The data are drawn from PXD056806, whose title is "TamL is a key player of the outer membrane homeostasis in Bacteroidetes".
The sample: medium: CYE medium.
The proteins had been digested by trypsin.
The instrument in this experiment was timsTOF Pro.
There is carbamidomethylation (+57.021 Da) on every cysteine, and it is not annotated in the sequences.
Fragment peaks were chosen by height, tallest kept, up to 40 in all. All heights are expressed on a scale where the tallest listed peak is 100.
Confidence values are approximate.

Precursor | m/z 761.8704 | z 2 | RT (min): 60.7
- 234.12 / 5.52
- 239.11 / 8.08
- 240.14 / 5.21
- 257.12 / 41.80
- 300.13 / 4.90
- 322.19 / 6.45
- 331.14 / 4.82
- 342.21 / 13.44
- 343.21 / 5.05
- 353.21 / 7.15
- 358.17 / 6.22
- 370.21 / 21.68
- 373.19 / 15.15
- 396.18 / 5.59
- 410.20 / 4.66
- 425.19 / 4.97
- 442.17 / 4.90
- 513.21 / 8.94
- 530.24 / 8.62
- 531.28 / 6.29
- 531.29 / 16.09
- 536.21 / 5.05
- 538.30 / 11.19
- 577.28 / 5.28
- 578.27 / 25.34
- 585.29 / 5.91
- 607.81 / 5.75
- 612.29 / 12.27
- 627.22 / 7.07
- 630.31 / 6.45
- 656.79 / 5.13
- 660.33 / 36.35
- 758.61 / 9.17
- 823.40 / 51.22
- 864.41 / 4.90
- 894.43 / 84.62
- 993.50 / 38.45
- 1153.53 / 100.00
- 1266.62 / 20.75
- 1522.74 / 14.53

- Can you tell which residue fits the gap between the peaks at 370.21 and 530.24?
  The spacing of 160.03 matches cysteine (C) with carbamidomethylation, whose residue mass is 160.03.

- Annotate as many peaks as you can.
  239.11: b3-H2O; 257.12: b3; 331.14: int. CVA; 342.21: a4; 370.21: b4; 513.21: b5-NH3; 530.24: b5; 531.29: y4; 660.33: y5; 823.40: y6; 894.43: y7; 993.50: y8; 1153.53: y9; 1266.62: y10; 1522.74: precursor

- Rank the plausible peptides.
  1. ANAICVAYENLER	0.99

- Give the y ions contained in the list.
  y4, y5, y6, y7, y8, y9 and y10.

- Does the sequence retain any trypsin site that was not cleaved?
  No.